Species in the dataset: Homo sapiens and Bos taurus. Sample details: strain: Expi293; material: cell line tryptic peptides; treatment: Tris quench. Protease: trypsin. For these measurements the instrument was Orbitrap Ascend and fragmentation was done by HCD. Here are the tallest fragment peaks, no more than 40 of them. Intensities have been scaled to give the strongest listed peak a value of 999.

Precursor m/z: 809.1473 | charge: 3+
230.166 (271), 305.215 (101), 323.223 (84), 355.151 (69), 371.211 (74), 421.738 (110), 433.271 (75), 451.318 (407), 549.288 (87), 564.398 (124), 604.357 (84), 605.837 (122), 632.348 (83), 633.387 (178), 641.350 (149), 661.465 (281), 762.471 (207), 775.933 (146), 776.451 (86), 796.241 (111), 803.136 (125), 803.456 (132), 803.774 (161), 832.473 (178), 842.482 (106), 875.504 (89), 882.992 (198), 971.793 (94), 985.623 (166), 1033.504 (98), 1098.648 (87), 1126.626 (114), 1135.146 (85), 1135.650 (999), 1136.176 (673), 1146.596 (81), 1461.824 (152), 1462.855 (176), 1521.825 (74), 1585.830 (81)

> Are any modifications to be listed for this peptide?
Yes, the peptide carries a TMTpro tag on the N-terminus, a TMTpro tag on K8 and a TMTpro tag on K13.

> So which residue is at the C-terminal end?
K (lysine).

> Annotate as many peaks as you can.
* 305.215 = cleaved tag
* 433.271 = b1+
* 451.318 = y1+
* 564.398 = y2+
* 775.933 = b8++
* 803.136 = precursor-H2O+++
* 832.473 = b9++
* 882.992 = b10++

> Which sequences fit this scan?
[TMTpro]-QAEELNEK[TMTpro]LTPLK[TMTpro] (very high)

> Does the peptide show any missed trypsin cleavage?
1, located after K8.

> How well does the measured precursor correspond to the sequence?
The computed m/z is 809.1543; the error is therefore -8.6 ppm.

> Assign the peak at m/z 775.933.
m/z 775.933 corresponds to b8++, i.e. the first 8 residues (QAEELNEK), charge 2+.

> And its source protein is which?
ATP-dependent DNA helicase Q1 (RECQL, P46063, Homo sapiens), residues 502 to 514.